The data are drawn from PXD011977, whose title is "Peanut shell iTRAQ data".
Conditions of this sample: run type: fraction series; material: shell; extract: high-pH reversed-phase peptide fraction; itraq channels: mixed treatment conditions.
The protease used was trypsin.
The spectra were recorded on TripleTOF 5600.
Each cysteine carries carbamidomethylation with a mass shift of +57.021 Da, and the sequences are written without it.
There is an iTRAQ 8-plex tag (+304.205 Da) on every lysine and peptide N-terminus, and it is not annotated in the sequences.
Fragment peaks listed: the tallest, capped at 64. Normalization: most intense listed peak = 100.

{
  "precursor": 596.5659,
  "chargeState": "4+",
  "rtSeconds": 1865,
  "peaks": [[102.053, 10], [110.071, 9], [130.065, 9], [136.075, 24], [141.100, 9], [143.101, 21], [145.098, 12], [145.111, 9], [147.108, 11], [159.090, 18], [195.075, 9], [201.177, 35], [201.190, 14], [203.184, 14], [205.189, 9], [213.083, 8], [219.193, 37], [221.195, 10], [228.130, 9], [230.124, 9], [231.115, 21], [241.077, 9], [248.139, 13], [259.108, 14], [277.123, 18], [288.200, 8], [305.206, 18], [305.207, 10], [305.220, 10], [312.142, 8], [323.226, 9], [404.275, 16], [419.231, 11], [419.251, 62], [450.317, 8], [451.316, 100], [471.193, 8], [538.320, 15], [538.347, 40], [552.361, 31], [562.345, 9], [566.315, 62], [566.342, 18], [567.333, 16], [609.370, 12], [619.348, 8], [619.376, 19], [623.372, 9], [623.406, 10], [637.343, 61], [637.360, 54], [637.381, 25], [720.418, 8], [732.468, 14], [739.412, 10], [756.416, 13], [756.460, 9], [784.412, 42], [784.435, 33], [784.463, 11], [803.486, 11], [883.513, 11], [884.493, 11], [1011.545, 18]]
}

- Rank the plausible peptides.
  NFAFVQFETQEDATK (prob. 0.99)

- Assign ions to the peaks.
  102.05: imm E
419.25: b1
451.32: y1
538.32: a2
552.36: y2
566.32: b2
609.37: a3
619.35: b3-18
623.41: y3
637.36: b3
720.42: y4-18
784.44: b4
883.51: b5
1011.55: b6